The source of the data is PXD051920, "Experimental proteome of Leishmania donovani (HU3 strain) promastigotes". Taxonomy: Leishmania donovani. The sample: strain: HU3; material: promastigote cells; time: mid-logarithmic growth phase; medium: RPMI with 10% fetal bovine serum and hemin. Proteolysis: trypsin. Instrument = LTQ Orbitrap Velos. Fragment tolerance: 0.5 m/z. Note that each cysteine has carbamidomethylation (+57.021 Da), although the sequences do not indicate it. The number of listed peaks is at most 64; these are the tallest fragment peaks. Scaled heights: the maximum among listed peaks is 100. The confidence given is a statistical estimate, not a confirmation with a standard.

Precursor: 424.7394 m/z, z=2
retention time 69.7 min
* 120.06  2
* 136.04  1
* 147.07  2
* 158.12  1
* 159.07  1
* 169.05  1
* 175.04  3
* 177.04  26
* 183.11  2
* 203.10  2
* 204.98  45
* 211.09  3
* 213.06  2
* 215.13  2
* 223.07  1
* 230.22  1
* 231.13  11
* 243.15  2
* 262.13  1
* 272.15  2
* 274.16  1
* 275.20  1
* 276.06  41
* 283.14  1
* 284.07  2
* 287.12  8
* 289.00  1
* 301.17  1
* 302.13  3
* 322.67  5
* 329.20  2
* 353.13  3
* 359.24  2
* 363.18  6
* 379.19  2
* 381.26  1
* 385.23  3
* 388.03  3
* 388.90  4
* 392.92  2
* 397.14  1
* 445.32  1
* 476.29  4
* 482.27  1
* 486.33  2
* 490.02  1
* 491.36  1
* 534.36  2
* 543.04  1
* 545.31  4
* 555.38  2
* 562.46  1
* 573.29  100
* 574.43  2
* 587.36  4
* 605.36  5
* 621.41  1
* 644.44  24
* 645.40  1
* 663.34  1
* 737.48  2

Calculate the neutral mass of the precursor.
Result 847.464 Da; calc: (m/z − 1.00728) × 2.

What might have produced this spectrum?
KM(ox)SPLTR - probable, 95%

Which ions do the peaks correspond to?
175.04 y1 | 276.06 b2 or y2 | 363.18 b3 | 486.33 y4 | 545.31 a5 | 573.29 y5 | 574.43 y5 iso1